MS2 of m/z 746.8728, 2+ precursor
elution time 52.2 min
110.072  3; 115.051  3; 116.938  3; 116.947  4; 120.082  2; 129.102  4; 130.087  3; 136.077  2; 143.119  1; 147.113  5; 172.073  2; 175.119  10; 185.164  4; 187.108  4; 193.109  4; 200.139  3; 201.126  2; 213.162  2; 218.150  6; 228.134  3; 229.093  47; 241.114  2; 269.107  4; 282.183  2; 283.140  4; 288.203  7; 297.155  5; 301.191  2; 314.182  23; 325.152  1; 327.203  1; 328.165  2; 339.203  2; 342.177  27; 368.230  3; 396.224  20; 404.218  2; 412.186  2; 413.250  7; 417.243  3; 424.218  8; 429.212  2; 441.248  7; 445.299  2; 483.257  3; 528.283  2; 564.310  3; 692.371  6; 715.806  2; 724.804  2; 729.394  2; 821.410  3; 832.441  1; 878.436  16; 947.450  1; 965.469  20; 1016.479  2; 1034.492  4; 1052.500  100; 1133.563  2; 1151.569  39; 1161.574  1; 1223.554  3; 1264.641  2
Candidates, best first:
#1 GGNLVSSGEQFEIR (prob. 99%)
PTMs: none
Chemical formula: C63H101N19O23
Calculated monoisotopic mass: 1491.7318 Da
Precursor mass error: -0.5 ppm
Explained intensity: 76%
Bond coverage: 12 of 13
Protein: FAD dependent oxidoreductase (Pden_1940, A1B3D9)
Precursor neutral mass: 1491.731 Da
Marked peaks: y9 (1052.500), b3 (229.093), y10 (1151.569), b4 (342.177), a4 (314.182), y8 (965.469), y7 (878.436), y1 (175.119), b5-17 (424.218), a5 (413.250), y2 (288.203), b5 (441.248), y5 (692.371), y9-18 (1034.492), VS internal (187.108), y4 (564.310), y3 (417.243), y6 (821.410), NL-28 internal (200.139), b2 (115.051), NL internal (228.134), y10-18 (1133.563), GN internal (172.073), imm F (120.082), y11 (1264.641), b6 (528.283), b4-17 (325.152), NLV internal (327.203), y8-18 (947.450)

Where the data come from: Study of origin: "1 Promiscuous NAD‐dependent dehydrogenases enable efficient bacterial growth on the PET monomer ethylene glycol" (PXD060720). Species sampled: Paracoccus denitrificans SD1. Conditions of this sample: material: cells. For digestion, trypsin was used. Fragmentation: HCD; instrument: Orbitrap Exploris 480.